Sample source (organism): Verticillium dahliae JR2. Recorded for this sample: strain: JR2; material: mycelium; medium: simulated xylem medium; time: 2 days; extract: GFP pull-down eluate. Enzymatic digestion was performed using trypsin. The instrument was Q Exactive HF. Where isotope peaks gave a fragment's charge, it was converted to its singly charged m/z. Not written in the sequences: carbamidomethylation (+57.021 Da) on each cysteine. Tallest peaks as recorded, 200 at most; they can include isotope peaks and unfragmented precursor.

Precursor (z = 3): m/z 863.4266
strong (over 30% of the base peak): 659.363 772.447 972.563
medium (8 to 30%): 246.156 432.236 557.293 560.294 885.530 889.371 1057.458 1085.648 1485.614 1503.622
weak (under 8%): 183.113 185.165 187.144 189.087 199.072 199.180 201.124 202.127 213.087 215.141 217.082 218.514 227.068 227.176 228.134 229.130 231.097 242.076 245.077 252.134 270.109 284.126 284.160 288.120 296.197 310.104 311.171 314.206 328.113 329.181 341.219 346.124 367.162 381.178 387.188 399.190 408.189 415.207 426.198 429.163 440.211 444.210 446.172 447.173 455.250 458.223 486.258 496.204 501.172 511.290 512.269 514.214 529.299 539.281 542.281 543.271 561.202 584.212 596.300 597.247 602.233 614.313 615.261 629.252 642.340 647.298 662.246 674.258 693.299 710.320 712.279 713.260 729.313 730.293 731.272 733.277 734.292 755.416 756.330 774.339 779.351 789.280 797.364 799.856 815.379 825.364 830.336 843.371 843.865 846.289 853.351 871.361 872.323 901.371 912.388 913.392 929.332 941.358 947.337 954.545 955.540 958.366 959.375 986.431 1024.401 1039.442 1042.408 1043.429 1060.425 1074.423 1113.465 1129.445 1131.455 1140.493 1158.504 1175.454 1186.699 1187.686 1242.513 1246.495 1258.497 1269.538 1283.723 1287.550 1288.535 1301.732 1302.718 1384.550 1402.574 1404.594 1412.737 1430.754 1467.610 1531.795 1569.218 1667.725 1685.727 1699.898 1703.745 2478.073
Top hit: GVATDLGCDPATEDTISLIVQWAR [near certain]
PTMs: only the fixed ones; Calculated mass: 2587.2588 Da; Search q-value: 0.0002; From protein: Gfo/Idh/MocA-like oxidoreductase N-terminal domain-containing protein (BJF96_g6071, A0A2J8C1F0); Location: 244-267; Observed mass: 2587.258 Da; Order not fixed by the main ion series: G1-A3, A23-R24
Annotation: 183.113 IS-H2O internal, 187.144 TI-CO internal, 189.087 TD-CO internal, 199.072 TD-H2O internal, 199.180 LI-CO internal, 201.124 IS internal, 202.127 IS internal iso1, 213.087 DP internal, 215.141 TI internal, 217.082 TD internal, 227.068 ED-H2O internal, 227.176 LI internal, 228.134 b3, 229.130 y2-NH3, 231.097 TE internal, 245.077 ED internal, 246.156 y2, 270.109 ATD-H2O internal, 284.126 DPA internal, 288.120 ATD internal, 296.197 ISL-H2O internal, 311.171 b4-H2O, 314.206 ISL internal, 328.113 TED-H2O internal, 329.181 b4, 341.219 IVQ internal, 346.124 TED internal, 387.188 VATD internal, 399.190 PATE internal, 415.207 y3-NH3, 426.198 b5-H2O, 432.236 y3, 444.210 b5, 446.172 DLGC internal, 447.173 TEDT internal, 514.214 PATED internal, 529.299 a6, 539.281 b6-H2O, 542.281 y4-H2O, 543.271 y4-NH3, 557.293 b6, 560.294 y4, 596.300 b7-H2O, 614.313 b7, 615.261 PATEDT internal, 642.340 y5-NH3, 659.363 y5, 755.416 y6-NH3, 756.330 b8-H2O, 772.447 y6, 774.339 b8, 871.361 b9-H2O, 885.530 y7, 889.371 b9, 954.545 y8-H2O, 955.540 y8-NH3, 972.563 y8, 986.431 b10, 1039.442 b11-H2O, 1057.458 b11, 1085.648 y9, 1140.493 b12-H2O, 1158.504 b12, 1186.699 y10, 1269.538 b13-H2O, 1283.723 y11-H2O, 1287.550 b13, 1301.732 y11, 1402.574 b14, 1412.737 y12-H2O, 1430.754 y12, 1485.614 b15-H2O, 1503.622 b15, 1531.795 y13, 1685.727 b17-H2O, 1699.898 y15, 1703.745 b17